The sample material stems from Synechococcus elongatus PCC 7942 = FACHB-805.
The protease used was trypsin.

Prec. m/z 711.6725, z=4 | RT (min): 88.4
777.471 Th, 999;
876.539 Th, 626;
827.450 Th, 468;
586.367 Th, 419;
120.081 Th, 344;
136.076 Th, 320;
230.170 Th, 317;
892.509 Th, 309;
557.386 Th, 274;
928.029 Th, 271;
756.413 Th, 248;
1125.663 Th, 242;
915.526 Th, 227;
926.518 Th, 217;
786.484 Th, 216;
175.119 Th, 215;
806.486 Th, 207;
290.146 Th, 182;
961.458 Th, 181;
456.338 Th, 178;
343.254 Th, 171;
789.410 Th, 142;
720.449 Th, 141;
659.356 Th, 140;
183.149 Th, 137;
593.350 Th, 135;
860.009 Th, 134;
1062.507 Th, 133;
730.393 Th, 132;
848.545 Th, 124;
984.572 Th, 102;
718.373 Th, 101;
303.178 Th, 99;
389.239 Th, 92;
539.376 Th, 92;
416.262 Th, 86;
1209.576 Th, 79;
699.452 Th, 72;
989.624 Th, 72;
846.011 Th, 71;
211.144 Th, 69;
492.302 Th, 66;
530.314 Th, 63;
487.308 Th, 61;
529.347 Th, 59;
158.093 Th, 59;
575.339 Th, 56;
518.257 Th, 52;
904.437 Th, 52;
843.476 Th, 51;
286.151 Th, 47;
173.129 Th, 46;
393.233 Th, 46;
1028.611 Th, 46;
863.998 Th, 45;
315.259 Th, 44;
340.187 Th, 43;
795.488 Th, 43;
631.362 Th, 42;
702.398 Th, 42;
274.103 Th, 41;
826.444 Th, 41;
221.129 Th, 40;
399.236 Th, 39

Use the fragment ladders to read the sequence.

In neutral form, the 4+ precursor at m/z 711.6725 has a mass of 2842.661 Da.

Reading the y ions from the C-terminus, with water plus a proton (19.018) as the start:
y1 175.119: +156.101 = R
y ion 303.178: +128.059 = possibly Q, or A + G (order not shown)
y ion 416.262: +113.084 = L/I
y ion 529.347: +113.085 = L/I
y ion 586.367: +57.020 = G
y ion 699.452: +113.085 = L/I
y ion 786.484: +87.032 = S
y ion 915.526: +129.042 = E
y ion 1028.611: +113.085 = L/I
y ion 1125.663: +97.052 = P
Intact peptide (MH+) less the final y ion: 1718.01 = a stretch that the mass alone does not identify

Beginning at a proton (1.007), read the b ions from the N-terminus:
b1 343.254: +342.247 = L/I with the terminal +229.16
b2 456.338: +113.084 = L/I
b3 557.386: +101.048 = T
b4 720.449: +163.063 = Y
b5 777.471: +57.022 = G
b6 876.539: +99.068 = V
b7 989.624: +113.085 = L/I

b 989.624 plus y 1125.663 differs from the neutral mass plus two protons by 729.39 = a stretch that the mass alone does not identify

Sequence with mass gaps: (tmt)-LLTYGVL[gap 729.39]PLESLGLL[gap 128.059]R. L = Leu or Ile.

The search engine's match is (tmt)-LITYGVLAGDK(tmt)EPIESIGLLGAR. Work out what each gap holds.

729.39: AGDK(tmt)E, 729.386 by calculation
128.059: GA, 128.059 by calculation
The peptide's calculated mass is 2842.657 Da.

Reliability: 0.99
Peaks accounted for: 777.471 -> b5, 876.539 -> b6, 586.367 -> y6, 136.076 -> immonium Y, 230.170 -> whole tag, 892.509 -> y15++, 557.386 -> b3, 928.029 -> y16++, 1125.663 -> y11, 915.526 -> y9, 786.484 -> y8, 175.119 -> y1, 806.486 -> y13++, 456.338 -> b2, 343.254 -> b1, 720.449 -> b4, 659.356 -> internal GDK(tmt)E, 183.149 -> internal PI-CO, 860.009 -> b12++, 848.545 -> a6, 984.572 -> y17++, 303.178 -> y3, 539.376 -> b3-H2O, 416.262 -> y4, 699.452 -> y7, 989.624 -> b7, 211.144 -> internal PI, 530.314 -> internal GDK(tmt), 487.308 -> internal K(tmt)E, 529.347 -> y5, 158.093 -> y1-NH3, 286.151 -> y3-NH3, 1028.611 -> y10, 863.998 -> y14++, 315.259 -> a1, 340.187 -> internal EPI, 795.488 -> b11++, 399.236 -> y4-NH3
Apparently also in the isolation window: (tmt)-YVTYAVFTGDASILDDR/3 at m/z 712.37, with 290.146 -> y2, 492.302 -> b2, 518.257 -> y4, 593.350 -> b3, 718.373 -> y6, 756.413 -> b4, 789.410 -> y7, 827.450 -> b5, 904.437 -> y8, 926.518 -> b6, 961.458 -> y9, 1062.507 -> y10, 1209.576 -> y11